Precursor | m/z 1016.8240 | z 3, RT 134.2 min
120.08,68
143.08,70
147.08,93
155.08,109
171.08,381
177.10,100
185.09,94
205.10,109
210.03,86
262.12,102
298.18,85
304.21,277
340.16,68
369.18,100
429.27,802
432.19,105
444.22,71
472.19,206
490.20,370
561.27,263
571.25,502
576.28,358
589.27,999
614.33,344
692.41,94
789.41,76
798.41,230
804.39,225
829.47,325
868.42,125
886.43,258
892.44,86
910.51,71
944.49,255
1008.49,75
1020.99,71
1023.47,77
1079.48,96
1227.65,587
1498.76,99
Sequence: GFP(ox)GPPGPDGLP(ox)GSMGPP(ox)GTPSVDHGFLVTR
Posterior probability: 15%
Competing matches: GFPGPP(ox)GPDGLP(ox)GSMGPP(ox)GTPSVDHGFLVTR, 15%
Localization is not certain.
Observed mass: 3047.450 Da
Assigned peaks under the best match: 692.41: y6; 829.47: y7; 944.49: y8; 1227.65: y11; 614.33: y11^2; 1498.76: y14; 798.41: y15^2; 892.44: y17^2; 1020.99: y20^2; 205.10: b2; 1008.49: b11; 789.41: y15-H2O^2; 177.10: a2; 369.18: int(PP(ox)GT); 120.08: F immonium

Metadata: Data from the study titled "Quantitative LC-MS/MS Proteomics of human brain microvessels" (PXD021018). Source organism: Homo sapiens. Protease for the digest: trypsin. Mass spectrometer: Q Exactive HF. Fragmentation method: HCD.